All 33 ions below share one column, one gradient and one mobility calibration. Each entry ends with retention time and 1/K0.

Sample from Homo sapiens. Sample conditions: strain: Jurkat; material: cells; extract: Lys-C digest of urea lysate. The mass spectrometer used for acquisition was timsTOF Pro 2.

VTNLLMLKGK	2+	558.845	28.6	0.893
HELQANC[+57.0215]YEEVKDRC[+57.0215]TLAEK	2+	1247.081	22.2	1.245
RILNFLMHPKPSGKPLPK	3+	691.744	26.0	0.918
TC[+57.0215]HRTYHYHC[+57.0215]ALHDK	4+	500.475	12.5	0.740
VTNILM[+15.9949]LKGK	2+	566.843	26.7	0.901
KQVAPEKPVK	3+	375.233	12.1	0.722
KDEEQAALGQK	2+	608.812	15.5	0.886
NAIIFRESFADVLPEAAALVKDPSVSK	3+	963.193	45.1	1.144
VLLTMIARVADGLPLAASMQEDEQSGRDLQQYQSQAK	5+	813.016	46.7	1.000
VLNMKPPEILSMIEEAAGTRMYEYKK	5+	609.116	46.6	0.847
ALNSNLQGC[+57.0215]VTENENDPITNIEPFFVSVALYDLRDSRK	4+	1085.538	51.7	0.958
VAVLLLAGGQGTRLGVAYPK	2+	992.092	37.8	1.272
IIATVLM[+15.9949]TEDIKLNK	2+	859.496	33.8	1.129
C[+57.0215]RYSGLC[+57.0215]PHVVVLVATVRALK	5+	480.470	36.3	0.824
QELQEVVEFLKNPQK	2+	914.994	38.7	1.142
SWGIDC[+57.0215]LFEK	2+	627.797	43.1	0.903
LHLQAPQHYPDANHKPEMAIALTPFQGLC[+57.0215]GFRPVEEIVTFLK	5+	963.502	48.6	1.144
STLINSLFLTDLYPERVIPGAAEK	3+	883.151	47.7	0.972
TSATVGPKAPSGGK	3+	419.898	14.6	0.758
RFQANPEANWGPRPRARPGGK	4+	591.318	20.3	0.893
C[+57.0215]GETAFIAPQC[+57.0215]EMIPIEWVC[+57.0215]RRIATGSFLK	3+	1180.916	48.9	1.065
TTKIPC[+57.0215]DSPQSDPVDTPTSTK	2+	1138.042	22.5	1.181
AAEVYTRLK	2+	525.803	20.2	0.869
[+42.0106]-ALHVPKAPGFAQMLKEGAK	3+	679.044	35.0	0.990
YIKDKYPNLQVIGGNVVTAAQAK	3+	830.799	32.6	0.968
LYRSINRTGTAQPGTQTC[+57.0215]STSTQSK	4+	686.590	17.6	0.917
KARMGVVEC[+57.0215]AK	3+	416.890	14.5	0.732
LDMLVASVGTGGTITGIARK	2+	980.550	36.6	1.252
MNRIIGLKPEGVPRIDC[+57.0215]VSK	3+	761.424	29.0	0.925
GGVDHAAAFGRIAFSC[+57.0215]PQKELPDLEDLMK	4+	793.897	41.6	0.950
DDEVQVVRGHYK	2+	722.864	20.2	0.986
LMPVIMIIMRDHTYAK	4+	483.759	42.6	0.771
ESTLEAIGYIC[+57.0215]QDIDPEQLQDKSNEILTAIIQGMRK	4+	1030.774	55.4	1.144